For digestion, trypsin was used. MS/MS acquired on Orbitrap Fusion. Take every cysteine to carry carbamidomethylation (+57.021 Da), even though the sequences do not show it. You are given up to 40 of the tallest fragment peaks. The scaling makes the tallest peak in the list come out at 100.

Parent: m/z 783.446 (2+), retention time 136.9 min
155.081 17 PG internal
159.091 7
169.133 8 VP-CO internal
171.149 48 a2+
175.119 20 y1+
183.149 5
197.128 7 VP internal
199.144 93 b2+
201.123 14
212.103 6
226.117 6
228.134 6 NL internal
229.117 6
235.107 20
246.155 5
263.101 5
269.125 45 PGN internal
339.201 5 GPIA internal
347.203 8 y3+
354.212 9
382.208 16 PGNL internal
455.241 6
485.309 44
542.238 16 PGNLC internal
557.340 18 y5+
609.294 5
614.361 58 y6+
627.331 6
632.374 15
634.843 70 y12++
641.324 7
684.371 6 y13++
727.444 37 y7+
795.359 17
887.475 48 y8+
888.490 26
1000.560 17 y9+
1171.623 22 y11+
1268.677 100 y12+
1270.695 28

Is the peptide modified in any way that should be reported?
No reportable modification.

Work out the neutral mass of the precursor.
1564.877 Da [(m/z − 1.00728) × 2].

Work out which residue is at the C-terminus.
Residue: arginine (R).

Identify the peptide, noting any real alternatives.
VVVPGNLCIGPIATR, 0.99

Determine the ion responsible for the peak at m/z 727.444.
m/z 727.444 is assigned as y7+, that is, the last 7 residues (IGPIATR), charge 1+.